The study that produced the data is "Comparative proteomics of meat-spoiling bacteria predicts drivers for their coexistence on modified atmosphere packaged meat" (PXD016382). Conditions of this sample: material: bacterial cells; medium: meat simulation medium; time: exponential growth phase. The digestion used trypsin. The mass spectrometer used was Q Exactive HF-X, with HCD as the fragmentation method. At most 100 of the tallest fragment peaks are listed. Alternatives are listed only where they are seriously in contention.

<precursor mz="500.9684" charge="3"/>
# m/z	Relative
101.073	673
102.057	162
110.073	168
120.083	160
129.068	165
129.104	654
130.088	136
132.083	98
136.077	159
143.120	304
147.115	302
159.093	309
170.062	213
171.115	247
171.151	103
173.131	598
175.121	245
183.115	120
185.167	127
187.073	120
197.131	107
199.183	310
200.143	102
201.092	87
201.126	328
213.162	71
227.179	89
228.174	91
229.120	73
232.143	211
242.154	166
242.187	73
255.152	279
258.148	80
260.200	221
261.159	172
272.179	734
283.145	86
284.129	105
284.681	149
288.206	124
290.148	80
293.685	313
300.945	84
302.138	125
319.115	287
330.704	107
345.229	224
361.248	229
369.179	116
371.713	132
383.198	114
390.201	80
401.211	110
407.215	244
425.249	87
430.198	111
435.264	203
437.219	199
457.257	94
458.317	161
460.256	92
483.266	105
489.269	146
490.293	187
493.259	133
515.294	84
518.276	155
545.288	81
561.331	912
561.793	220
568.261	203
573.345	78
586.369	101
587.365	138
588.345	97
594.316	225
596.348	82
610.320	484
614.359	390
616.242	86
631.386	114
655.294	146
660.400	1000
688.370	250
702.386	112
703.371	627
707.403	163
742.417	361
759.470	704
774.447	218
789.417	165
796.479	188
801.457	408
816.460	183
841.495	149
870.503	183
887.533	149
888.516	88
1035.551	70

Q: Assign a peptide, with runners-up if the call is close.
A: {"VKGESIQVVAETIK": "99%"}

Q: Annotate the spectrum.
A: 101.07 [Q immonium]; 102.06 [E immonium]; 129.10 [y(1)-H2O]; 130.09 [y(1)-NH3]; 147.12 [y(1)]; 228.17 [b(2)]; 260.20 [y(2)]; 284.13 [int AET-H2O]; 302.14 [int AET]; 330.70 [y(6) 2+]; 361.25 [y(3)]; 371.71 [b(7) 2+]; 401.21 [int VAET]; 435.26 [y(8)-H2O 2+]; 483.27 [b(5)-H2O]; 490.29 [y(4)]; 561.33 [y(5)]; 596.35 [b(6)-H2O]; 614.36 [b(6)]; 660.40 [y(6)]; 742.42 [b(7)]; 759.47 [y(7)]; 841.50 [b(8)]; 870.50 [y(8)-NH3]; 887.53 [y(8)]
Probably co-isolated: WIDVVENK (2+, m/z 501.77): 261.16 [y(2)]; 390.20 [y(3)]; 489.27 [y(4)]; 588.35 [y(5)]; 703.37 [y(6)]; 816.46 [y(7)]